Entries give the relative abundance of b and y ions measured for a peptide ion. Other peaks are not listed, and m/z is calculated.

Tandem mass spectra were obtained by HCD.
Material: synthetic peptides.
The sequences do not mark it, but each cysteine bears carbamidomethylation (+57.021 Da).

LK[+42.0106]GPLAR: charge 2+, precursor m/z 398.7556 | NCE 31
175.119;8 <y1>
228.650;2 <y4++>
246.156;2 <y2>
284.197;8 <b2>
341.218;2 <b3>
342.214;7 <y6++>
359.240;1 <y3>
456.293;13 <y4>
513.314;100 <y5>
683.420;28 <y6>

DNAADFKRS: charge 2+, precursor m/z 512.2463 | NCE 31
230.077;100 <b2>
262.151;15 <y2>
269.161;5 <y4++>
301.114;52 <b3>
326.674;7 <y5++>
362.193;15 <y6++>
372.151;7 <b4>
390.246;11 <y3>
397.711;49 <y7++>
454.733;38 <y8++>
459.725;11 <b8++>
487.178;5 <b5>
537.314;41 <y4>
652.341;74 <y5>
723.378;88 <y6>
794.416;53 <y7>
918.443;1 <b8>

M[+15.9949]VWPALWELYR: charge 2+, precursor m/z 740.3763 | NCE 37
175.119;12 <y1>
247.111;27 <b2>
338.182;4 <y2>
433.190;29 <b3>
451.266;11 <y3>
524.285;3 <y8++>
530.243;1 <b4>
580.309;8 <y4>
766.388;13 <y5>
879.472;13 <y6>
950.509;12 <y7>
1047.562;100 <y8>
1233.641;20 <y9>

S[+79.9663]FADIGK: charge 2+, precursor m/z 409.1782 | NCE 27
147.113;10 <y1>
204.134;23 <y2>
315.074;1 <b2>
317.218;27 <y3>
325.679;4 <y6++>
432.245;31 <y4>
503.282;100 <y5>
650.351;28 <y6>

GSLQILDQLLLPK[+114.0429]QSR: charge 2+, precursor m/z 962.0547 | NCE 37
145.061;1 <b2>
175.119;8 <y1>
258.145;9 <b3>
262.151;5 <y2>
386.203;16 <b4>
390.210;6 <y3>
499.287;10 <b5>
612.372;4 <b6>
632.347;4 <y4>
727.398;3 <b7>
729.400;100 <y5>
842.484;41 <y6>
855.457;3 <b8>
955.568;42 <y7>
968.541;3 <b9>
1068.652;22 <y8>
1196.711;29 <y9>
1311.738;36 <y10>
1424.822;38 <y11>
1537.906;10 <y12>

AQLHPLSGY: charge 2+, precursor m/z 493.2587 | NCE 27
182.081;100 <y1>
200.103;41 <b2>
239.103;65 <y2>
313.187;5 <b3>
326.135;21 <y3>
330.695;1 <b6++>
374.211;2 <b7++>
393.711;3 <y7++>
402.722;5 <b8++>
439.219;2 <y4>
450.246;54 <b4>
457.740;5 <y8++>
536.271;63 <y5>
547.299;5 <b5>
660.383;32 <b6>
673.330;12 <y6>
747.415;34 <b7>
786.414;60 <y7>
804.436;51 <b8>
914.473;3 <y8>

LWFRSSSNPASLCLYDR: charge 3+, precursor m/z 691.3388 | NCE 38
175.119;84 <y1>
290.146;6 <y2>
300.171;14 <b2>
363.666;3 <y5++>
453.209;19 <y3>
489.743;4 <b8++>
538.270;3 <b9++>
566.293;29 <y4>
603.340;7 <b4>
617.304;3 <b11++>
726.324;51 <y5>
777.404;5 <b6>
839.408;22 <y6>
864.436;13 <b7>
886.923;9 <y15++>
926.440;82 <y7>
978.479;100 <b8>
979.963;4 <y16++>
997.477;19 <y8>
1094.530;12 <y9>
1146.569;3 <b10>

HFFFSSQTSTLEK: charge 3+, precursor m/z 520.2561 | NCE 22
147.113;8 <y1>
276.155;6 <y2>
285.135;13 <b2>
333.655;8 <b5++>
339.687;10 <y6++>
389.239;6 <y3>
403.716;8 <y7++>
432.203;28 <b3>
441.201;1 <b7++>
447.232;10 <y8++>
490.287;10 <y4>
491.725;13 <b8++>
577.319;49 <y5>
579.271;39 <b4>
666.303;35 <b5>
678.367;100 <y6>
711.351;1 <y12++>
753.336;14 <b6>
806.425;24 <y7>
881.394;10 <b7>
893.457;8 <y8>

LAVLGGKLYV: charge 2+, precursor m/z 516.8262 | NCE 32
118.086;10 <y1>
185.128;100 <b2>
281.150;9 <y2>
284.197;58 <b3>
375.231;4 <y7++>
394.234;2 <y3>
397.281;3 <b4>
424.766;2 <y8++>
454.302;1 <b5>
522.329;5 <y4>
579.350;10 <y5>
636.372;78 <y6>
639.419;8 <b7>
749.456;53 <y7>
752.503;13 <b8>
848.524;18 <y8>
915.566;5 <b9>
919.561;9 <y9>

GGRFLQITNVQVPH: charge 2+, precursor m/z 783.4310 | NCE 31
156.077;30 <y1>
253.130;100 <y2>
271.151;1 <b3>
352.198;5 <y3>
480.257;1 <y4>
494.272;4 <b9++>
531.304;2 <b5>
543.806;8 <b10++>
607.836;3 <b11++>
657.370;2 <b12++>
659.362;4 <b6>
772.446;5 <b7>
873.494;2 <b8>
987.537;6 <b9>
1086.605;5 <b10>
1214.664;13 <b11>
1313.732;33 <b12>

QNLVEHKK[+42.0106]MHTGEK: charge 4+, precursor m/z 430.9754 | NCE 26
147.113;20 <y1>
217.616;4 <y4++>
243.109;3 <b2>
286.145;2 <y5++>
333.177;11 <y3>
379.866;42 <y9+++>
422.880;40 <y10+++>
434.225;21 <y4>
436.718;13 <y7++>
455.903;100 <y11+++>
493.598;69 <y12+++>
500.766;23 <y8++>
525.596;20 <b13+++>
531.612;14 <y13+++>
569.295;46 <y9++>
571.283;8 <y5>
633.817;31 <y10++>
683.351;34 <y11++>
702.324;6 <y6>
872.429;6 <y7>
1000.524;2 <y8>

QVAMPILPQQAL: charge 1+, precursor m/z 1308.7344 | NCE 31
228.134;11 <b2>
299.171;40 <b3>
331.198;15 <y3>
430.212;21 <b4>
527.265;6 <b5>
556.309;100 <y5>
640.349;11 <b6>
669.393;26 <y6>
753.433;9 <b7>
879.530;21 <y8>

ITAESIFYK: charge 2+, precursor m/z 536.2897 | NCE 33
147.113;16 <y1>
215.139;30 <b2>
286.176;3 <b3>
310.176;27 <y2>
457.245;49 <y3>
502.251;5 <b5>
570.329;8 <y4>
657.361;29 <y5>
786.403;32 <y6>
857.440;100 <y7>
958.488;82 <y8>